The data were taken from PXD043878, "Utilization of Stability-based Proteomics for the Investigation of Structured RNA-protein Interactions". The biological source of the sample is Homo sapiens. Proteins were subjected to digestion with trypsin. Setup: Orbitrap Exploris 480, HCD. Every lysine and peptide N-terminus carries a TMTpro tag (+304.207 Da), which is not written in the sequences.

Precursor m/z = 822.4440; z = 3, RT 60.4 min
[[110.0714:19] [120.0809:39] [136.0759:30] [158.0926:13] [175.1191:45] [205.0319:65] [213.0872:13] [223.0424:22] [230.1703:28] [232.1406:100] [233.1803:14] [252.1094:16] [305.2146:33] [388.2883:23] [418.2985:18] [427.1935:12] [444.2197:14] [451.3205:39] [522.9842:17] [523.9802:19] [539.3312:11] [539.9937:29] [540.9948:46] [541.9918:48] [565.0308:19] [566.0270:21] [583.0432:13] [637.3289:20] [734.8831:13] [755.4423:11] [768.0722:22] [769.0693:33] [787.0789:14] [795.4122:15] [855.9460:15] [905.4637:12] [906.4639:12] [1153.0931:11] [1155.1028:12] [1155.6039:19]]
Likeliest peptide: YGTMRDNVLNLEVVLPDGR
Assignment confidence: 90%
PTMs: only the fixed ones
Precursor mass error: +1.3 ppm
Explained intensity: 29%
Cleavages seen: 5 of 18
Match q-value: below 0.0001
Source protein: Probable D-lactate dehydrogenase, mitochondrial (LDHD, Q86WU2)
Location: 180-198
Fragment matches:
* 232.1406 = y2
* 175.1191 = y1
* 305.2146 = whole tag
* 136.0759 = immonium Y
* 855.9460 = b12++
* 444.2197 = y4
* 158.0926 = y1-NH3
* 734.8831 = b10++
* 427.1935 = y4-NH3
* 755.4423 = y7